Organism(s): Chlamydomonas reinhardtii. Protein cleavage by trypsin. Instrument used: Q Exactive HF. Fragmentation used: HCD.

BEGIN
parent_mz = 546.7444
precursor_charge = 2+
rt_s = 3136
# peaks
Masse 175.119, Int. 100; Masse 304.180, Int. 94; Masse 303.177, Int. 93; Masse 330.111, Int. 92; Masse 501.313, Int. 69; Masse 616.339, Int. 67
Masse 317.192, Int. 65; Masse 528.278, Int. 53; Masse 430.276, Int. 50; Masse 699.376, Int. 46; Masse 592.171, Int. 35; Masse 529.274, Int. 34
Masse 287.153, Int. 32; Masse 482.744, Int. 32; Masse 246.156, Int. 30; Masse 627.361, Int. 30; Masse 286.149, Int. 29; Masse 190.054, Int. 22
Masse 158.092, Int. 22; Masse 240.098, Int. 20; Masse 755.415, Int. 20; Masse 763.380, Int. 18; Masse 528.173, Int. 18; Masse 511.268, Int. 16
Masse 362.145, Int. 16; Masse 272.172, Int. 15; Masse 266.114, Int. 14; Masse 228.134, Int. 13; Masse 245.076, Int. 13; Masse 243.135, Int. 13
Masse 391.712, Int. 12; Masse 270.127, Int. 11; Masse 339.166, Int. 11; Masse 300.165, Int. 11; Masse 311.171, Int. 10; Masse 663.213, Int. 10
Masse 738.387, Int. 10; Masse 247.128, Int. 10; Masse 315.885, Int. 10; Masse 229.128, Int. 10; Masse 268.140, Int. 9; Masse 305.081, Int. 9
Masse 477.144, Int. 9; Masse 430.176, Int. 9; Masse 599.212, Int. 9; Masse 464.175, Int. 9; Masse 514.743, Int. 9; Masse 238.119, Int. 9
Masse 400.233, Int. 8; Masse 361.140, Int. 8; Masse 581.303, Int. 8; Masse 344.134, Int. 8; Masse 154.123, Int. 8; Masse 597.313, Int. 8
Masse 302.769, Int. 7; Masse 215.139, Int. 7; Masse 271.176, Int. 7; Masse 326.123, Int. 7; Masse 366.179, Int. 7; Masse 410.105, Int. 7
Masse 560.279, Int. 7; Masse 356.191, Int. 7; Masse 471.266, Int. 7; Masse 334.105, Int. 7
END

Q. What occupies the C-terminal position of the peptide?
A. It is arginine (R).

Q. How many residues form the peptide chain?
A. Residues: 10.

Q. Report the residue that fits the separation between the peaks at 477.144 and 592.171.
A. Between the peaks lies a gap of 115.027, matching aspartate (D), for which the residue mass is 115.027.

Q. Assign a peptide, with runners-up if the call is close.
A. [-17.0265]-QAM[+15.9949]M[+15.9949]DALAAR
Conf.: 0.99

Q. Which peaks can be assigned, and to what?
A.
y1: 175.119
b3: 330.111
y5: 501.313
y6: 616.339
y3: 317.192
y4: 430.276
y7-CH4SO: 699.376
b5: 592.171
y2: 246.156
y1-NH3: 158.092
y7: 763.380
b5-CH4SO: 528.173
b3-CH4SO: 266.114
y3-NH3: 300.165
b6: 663.213
y2-NH3: 229.128
b4: 477.144
b6-CH4SO: 599.212
p-CH4SO^2+: 514.743
int M[+15.9949]M[+15.9949]D: 410.105
int M[+15.9949]DA: 334.105

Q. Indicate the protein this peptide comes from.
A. Uncharacterized protein (CHLRE_02g143650v5, A0A2K3E3Z3), residues 353 to 362.

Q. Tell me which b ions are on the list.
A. b3, b4, b5 and b6.

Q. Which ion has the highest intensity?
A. m/z 175.119 = y1; the last residue (R), charge 1+.

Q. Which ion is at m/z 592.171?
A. The peak at m/z 592.171 is the ion b5, which here means the first 5 residues (QAMMD), charge 1+.